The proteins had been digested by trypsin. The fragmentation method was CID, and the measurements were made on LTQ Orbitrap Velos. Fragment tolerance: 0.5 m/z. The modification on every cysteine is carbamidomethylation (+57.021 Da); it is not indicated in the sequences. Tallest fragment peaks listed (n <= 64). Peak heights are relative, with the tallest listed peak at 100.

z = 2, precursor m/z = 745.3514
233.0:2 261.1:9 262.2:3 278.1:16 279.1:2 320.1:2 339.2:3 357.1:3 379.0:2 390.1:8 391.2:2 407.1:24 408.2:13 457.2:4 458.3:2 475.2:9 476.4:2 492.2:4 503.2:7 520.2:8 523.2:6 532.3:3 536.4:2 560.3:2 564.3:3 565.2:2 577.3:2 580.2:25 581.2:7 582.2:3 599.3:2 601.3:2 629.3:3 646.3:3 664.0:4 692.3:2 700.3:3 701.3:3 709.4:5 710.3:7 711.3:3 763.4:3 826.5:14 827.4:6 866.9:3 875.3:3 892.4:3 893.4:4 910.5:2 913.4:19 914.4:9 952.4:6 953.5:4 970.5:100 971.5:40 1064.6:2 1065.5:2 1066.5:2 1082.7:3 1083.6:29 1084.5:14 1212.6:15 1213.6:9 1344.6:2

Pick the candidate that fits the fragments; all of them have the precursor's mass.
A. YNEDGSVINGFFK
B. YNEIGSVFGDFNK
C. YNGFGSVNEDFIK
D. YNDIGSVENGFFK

B. Number of matched b and y ions: 5 for A, 18 for B, 6 for C and 3 for D.

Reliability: 0.99
What each peak is: [(261.1, "b(2)-NH3 or y(2)"), (278.1, "b(2)"), (379.0, "a(3)"), (390.1, "b(3)-NH3"), (407.1, "b(3)"), (408.2, "y(3)"), (457.2, "y(8)++"), (492.2, "a(4)"), (503.2, "b(4)-NH3"), (520.2, "b(4)"), (523.2, "y(4)"), (560.3, "b(5)-NH3"), (577.3, "b(5)"), (580.2, "y(5)"), (581.2, "y(5) M+1"), (646.3, "b(6)-H2O"), (709.4, "y(6)-H2O"), (710.3, "y(6)-NH3"), (711.3, "y(6)-NH3 M+1"), (763.4, "b(7)"), (826.5, "y(7)"), (827.4, "y(7) M+1"), (892.4, "b(8)-H2O"), (893.4, "b(8)-NH3"), (910.5, "b(8)"), (913.4, "y(8)"), (914.4, "y(8) M+1"), (952.4, "y(9)-H2O"), (953.5, "y(9)-H2O M+1"), (970.5, "y(9)"), (971.5, "y(9) M+1"), (1083.6, "y(10)"), (1084.5, "y(10) M+1"), (1212.6, "y(11)"), (1213.6, "y(11) M+1")]